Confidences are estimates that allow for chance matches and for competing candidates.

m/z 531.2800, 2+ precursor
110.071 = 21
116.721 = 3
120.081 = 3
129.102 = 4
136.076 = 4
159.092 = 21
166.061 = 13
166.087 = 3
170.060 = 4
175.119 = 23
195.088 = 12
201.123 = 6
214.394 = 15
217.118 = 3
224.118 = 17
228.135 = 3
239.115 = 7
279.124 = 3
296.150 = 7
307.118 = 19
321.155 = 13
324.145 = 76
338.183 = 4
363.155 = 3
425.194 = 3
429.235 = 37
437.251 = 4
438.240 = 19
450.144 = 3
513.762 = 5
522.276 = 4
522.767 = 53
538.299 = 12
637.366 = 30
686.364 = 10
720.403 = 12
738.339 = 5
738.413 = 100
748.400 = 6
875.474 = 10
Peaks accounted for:
H immonium: 110.07
Y immonium: 136.08
W immonium: 159.09
y1: 175.12
internal TV: 201.12
internal HT: 239.12
a2: 296.15
y2-NH3: 321.16
b2: 324.15
y2: 338.18
b3: 425.19
y7-H2O 2+: 429.24
y3: 437.25
y7 2+: 438.24
parent-H2O 2+: 522.28
parent-NH3 2+: 522.77
y4: 538.30
y5: 637.37
y6-H2O: 720.40
y6: 738.41
y7: 875.47
Top hit: WHTVTVYR
Posterior probability: 99%
Explained intensity: 78% | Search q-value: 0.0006 | From protein: Contactin-associated protein-like 2 (Cntnap2, A0A2B4SVV2) | Residues: 719-726 | Taxon: Stylophora pistillata | Observed mass: 1060.545 Da

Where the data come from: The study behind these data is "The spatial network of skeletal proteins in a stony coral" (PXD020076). Sample origin: Stylophora pistillata. Sample conditions: material: skeleton (cleaned skeletal powder); treatment: BS3 cross-linking; extract: EDTA-soluble skeletal organic matrix. Enzymatic digestion was performed using trypsin. Acquisition instrument: Q Exactive HF.